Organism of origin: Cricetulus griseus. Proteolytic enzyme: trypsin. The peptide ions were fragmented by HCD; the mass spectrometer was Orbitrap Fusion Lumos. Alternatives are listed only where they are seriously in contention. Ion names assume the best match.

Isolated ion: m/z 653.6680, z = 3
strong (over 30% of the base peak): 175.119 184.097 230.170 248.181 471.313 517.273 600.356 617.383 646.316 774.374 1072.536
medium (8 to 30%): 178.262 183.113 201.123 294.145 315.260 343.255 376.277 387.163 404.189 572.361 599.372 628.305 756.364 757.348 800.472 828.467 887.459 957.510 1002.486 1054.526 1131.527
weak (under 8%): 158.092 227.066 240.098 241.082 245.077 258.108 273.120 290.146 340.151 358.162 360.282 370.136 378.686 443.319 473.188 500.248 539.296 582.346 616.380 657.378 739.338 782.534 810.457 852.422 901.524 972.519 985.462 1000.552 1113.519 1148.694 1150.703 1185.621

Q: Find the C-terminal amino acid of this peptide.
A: Arginine (R).

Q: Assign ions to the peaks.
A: 175.119: y1, 290.146: y2, 404.189: y3, 517.273: y4, 646.316: y5, 774.374: y6, 887.459: y7, 1002.486: y8, 1131.527: y9, 343.255: b1, 471.313: b2, 600.356: b3, 828.467: b4, 957.510: b5, 1072.536: b6, 1185.621: b7, 158.092: y1-NH3, 273.120: y2-NH3, 387.163: y3-NH3, 500.248: y4-NH3, 628.305: y5-H2O, 756.364: y6-H2O, 757.348: y6-NH3, 378.686: y6-H2O++, 985.462: y8-NH3, 1113.519: y9-H2O, 582.346: b3-H2O, 810.457: b4-H2O, 1054.526: b6-H2O, 315.260: a1, 443.319: a2, 572.361: a3, 800.472: a4, 227.066: int(ED-H2O), 240.098: int(QE-H2O), 245.077: int(ED), 258.108: int(QE), 340.151: int(EK(+100.02)-H2O), 358.162: int(EK(+100.02)), 473.188: int(K(+100.02)ED), 230.170: whole tag

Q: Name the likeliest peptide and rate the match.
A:
- (+229.16)-LQEK(+100.02)EDLQELNDR (prob. 90%)

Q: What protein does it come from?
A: Prelamin-A/C (Lmna, A0A9J7J7R1), residues 79 to 91 (shared; other genes: 1).

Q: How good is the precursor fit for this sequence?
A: The m/z should be 653.6671 in theory, so the error is +1.3 ppm.